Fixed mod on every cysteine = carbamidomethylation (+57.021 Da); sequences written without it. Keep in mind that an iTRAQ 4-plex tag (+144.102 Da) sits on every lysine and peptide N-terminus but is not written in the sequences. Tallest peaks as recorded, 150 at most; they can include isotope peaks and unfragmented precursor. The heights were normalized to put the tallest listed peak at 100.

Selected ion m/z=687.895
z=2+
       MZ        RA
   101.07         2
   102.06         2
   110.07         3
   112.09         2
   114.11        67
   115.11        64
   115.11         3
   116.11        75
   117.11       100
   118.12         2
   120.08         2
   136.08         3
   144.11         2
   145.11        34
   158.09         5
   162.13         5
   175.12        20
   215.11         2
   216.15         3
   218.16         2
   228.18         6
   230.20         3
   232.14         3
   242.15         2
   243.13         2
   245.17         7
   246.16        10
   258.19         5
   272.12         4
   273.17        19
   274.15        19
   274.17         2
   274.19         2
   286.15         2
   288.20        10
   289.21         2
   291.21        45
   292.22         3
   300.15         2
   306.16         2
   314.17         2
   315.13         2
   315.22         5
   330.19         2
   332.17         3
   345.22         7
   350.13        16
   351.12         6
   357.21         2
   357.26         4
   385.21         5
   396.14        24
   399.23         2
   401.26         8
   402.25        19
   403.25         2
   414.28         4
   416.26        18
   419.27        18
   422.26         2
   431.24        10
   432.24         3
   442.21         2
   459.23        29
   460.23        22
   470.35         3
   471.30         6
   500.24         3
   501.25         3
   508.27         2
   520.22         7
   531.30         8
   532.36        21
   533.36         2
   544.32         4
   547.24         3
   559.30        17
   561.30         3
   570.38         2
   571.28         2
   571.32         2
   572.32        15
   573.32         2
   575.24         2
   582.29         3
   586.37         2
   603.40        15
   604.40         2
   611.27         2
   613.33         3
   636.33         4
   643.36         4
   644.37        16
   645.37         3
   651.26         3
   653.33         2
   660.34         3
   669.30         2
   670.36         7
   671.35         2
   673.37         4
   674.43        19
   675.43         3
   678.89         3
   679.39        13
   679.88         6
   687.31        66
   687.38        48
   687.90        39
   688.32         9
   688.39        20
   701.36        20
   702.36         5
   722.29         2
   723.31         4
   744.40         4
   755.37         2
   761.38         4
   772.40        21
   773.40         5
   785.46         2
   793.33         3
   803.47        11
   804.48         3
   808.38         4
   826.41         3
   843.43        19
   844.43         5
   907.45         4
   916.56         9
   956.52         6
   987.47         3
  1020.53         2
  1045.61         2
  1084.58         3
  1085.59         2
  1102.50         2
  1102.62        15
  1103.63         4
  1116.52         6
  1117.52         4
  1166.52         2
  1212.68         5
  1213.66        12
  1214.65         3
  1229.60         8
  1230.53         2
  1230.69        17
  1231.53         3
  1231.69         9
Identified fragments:
* 291.21 = y1 +K
* 419.27 = y2 +Q
* 532.36 = y3 +L
* 603.40 = y4 +A
* 674.43 = y5 +A
* 803.47 = y6 +E
* 916.56 = y7 +L
* 1045.61 = y8 +E
* 1102.62 = y9 +G
* 273.17 = b1 +Q
* 330.19 = b2 +G
* 459.23 = b3 +E
* 572.32 = b4 +L
* 701.36 = b5 +E
* 772.40 = b6 +A
* 843.43 = b7 +A
* 956.52 = b8 +L
* 1084.58 = b9 +Q
* 274.19 = y1-NH3
* 401.26 = y2-H2O
* 586.37 = y4-NH3
* 785.46 = y6-H2O
* 442.21 = b3-NH3
* 755.37 = b6-NH3
* 826.41 = b7-NH3
* 245.17 = a1
* 431.24 = a3
* 544.32 = a4
* 673.37 = a5
* 744.40 = a6
* 678.89 = precursor-H2O++
* 679.39 = precursor-NH3++
* 687.90 = precursor++
* 242.15 = internal-LQ
* 243.13 = internal-EL
* 272.12 = internal-EAA
* 300.15 = internal-GEL
* 314.17 = internal-LEA
* 385.21 = internal-LEAA
* 101.07 = imm(Q)
* 102.06 = imm(E)
* 145.11 = tag ion
* 114.11 = reporter
* 115.11 = reporter
* 115.11 = reporter
* 116.11 = reporter
* 117.11 = reporter
* 118.12 = reporter 13C
* 274.17 = b1 13C
* 292.22 = y1 13C
* 432.24 = a3 13C
* 533.36 = y3 13C
* 573.32 = b4 13C
* 604.40 = y4 13C
* 675.43 = y5 13C
* 679.88 = precursor-NH3++ 13C
* 702.36 = b5 13C
* 773.40 = b6 13C
* 804.48 = y6 13C
* 844.43 = b7 13C
* 1085.59 = b9 13C
* 1103.63 = y9 13C
Rank 1: QGELEAALQK (99%)
Share of listed intensity explained: 57%; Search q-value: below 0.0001; Protein: Keratin, type II cytoskeletal 7 (Krt7, Q9DCV7); Organism: Mus musculus; Neutral mass: 1373.775 Da

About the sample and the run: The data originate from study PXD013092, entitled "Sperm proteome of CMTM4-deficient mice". This sample is of Mus musculus origin. Sample conditions: material: sperm; itraq mix: Cmtm4 knockout and wild type. Proteolysis was carried out with trypsin. The instrument was Q Exactive.